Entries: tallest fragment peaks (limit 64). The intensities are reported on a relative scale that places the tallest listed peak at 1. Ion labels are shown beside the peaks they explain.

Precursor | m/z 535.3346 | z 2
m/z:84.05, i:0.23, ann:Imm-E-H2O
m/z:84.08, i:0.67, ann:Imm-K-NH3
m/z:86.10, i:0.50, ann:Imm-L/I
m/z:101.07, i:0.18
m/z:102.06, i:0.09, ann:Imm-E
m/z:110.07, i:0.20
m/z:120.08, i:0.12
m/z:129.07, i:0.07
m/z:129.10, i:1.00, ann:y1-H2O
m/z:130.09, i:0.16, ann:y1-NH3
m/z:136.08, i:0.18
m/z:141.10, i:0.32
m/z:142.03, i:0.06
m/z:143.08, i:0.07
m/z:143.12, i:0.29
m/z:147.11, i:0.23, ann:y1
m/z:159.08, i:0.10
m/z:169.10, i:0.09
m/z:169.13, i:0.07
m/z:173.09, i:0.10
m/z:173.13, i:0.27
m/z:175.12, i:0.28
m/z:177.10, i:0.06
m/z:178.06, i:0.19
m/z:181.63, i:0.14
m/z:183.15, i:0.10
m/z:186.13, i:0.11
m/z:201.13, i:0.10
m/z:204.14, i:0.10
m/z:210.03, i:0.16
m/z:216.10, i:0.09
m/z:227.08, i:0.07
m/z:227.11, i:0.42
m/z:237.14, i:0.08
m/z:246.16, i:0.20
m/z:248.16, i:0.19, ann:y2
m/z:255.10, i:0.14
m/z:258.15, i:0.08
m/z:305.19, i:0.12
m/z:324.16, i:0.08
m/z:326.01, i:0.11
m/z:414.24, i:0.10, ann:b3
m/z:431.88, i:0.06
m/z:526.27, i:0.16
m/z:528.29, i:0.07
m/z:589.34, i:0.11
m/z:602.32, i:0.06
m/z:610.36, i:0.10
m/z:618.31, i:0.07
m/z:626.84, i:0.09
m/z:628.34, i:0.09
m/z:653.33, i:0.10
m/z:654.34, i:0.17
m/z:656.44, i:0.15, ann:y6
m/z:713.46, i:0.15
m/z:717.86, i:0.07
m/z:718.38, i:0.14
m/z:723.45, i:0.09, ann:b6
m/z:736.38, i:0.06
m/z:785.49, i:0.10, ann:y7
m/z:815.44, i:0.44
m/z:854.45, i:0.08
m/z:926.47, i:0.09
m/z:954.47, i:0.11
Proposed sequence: K[Carbamidomethyl]VEPVLVTK
Probability: 0.20
Next best: [Carbamidomethyl]-KVEPVLVTK (0.15)
Localization is not certain.
Measured neutral mass: 1068.655 Da

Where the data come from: Organism of origin: Mus musculus. Conditions of this sample: material: keratinocytes; genotype: Cre-inducible TurboID-MAP3K1 transgenic. Digest: trypsin. Fragmentation by HCD; spectra measured on Orbitrap Eclipse.